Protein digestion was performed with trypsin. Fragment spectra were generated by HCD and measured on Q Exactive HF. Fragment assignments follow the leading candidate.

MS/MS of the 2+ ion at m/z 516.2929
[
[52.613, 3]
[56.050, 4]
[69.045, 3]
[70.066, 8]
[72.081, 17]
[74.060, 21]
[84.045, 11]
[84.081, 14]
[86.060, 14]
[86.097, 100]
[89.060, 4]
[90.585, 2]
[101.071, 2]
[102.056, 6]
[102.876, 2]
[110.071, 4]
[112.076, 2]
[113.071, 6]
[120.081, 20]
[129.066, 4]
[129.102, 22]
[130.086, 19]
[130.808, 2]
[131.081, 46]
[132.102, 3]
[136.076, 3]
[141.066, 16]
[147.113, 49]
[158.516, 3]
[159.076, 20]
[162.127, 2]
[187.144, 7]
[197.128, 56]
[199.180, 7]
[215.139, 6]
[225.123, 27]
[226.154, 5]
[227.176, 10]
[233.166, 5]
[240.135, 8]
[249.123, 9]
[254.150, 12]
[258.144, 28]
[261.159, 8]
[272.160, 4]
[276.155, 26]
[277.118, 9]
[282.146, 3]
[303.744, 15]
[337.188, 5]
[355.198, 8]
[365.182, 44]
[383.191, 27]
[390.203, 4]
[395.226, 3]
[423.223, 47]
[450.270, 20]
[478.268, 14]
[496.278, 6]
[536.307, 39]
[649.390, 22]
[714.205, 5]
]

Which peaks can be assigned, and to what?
{"y1": 147.113, "y2": 276.155, "y3": 423.223, "y4": 536.307, "y5": 649.390, "b2": 225.123, "b3": 282.146, "b4": 383.191, "b5": 496.278, "y1-H2O": 129.102, "y1-NH3": 130.086, "y2-H2O": 258.144, "y7-H2O++": 395.226, "b4-H2O": 365.182, "b5-H2O": 478.268, "a1": 84.045, "a2": 197.128, "a3": 254.150, "a4": 355.198, "internal GT-CO": 131.081, "internal GT-H2O": 141.066, "internal GT": 159.076, "internal TL-CO": 187.144, "internal LL-CO": 199.180, "internal TL": 215.139, "internal LL": 227.176, "internal LF-CO": 233.166, "internal FE-CO": 249.123, "internal LF": 261.159, "internal LGT": 272.160, "internal FE": 277.118, "internal LFE": 390.203, "imm T": 74.060, "imm K-NH3": 84.081, "imm L/I": 86.097, "imm Q": 101.071, "imm E": 102.056, "imm F": 120.081}

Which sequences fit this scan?
(pyro)-QLGTLLFEK
Estimated probability: 99%
Lower-ranked matches: n/a

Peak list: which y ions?
y1, y2, y3, y4 and y5.

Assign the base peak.
m/z 86.097: imm L/I, the immonium ion of leucine or isoleucine.